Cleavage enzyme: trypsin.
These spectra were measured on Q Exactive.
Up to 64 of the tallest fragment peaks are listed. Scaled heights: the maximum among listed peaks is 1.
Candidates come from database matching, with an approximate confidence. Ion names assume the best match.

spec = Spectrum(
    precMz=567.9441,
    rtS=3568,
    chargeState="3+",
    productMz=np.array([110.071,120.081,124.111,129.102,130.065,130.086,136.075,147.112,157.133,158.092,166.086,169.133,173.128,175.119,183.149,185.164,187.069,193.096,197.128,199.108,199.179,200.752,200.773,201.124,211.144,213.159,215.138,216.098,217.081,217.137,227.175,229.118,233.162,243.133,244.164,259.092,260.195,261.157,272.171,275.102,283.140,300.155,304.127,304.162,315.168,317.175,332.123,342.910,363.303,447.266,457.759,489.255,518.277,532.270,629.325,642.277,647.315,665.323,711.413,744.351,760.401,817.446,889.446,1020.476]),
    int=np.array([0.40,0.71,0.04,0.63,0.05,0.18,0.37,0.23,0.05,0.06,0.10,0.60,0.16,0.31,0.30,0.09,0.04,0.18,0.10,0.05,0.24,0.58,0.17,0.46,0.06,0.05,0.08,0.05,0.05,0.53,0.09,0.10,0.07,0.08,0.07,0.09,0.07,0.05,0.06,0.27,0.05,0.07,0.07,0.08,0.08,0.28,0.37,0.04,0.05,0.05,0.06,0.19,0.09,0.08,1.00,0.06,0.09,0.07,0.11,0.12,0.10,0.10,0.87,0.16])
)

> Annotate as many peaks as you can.
175.119 [y(1) +R], 304.162 [y(2) +E], 532.270 [y(4) +VE], 629.325 [y(5) +P], 315.168 [y(5)^2], 744.351 [y(6) +D], 229.118 [b(2) +DL], 300.155 [b(3) +A], 158.092 [y(1)-NH3], 201.124 [a(2)]

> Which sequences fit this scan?
1. DLATDESIIDPVEER [99%]

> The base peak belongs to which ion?
The peak at m/z 629.325 is y(5): the last 5 residues (PVEER), charge 1+.

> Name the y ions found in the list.
y1, y2, y4, y5 and y6.

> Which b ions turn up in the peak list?
b2 and b3.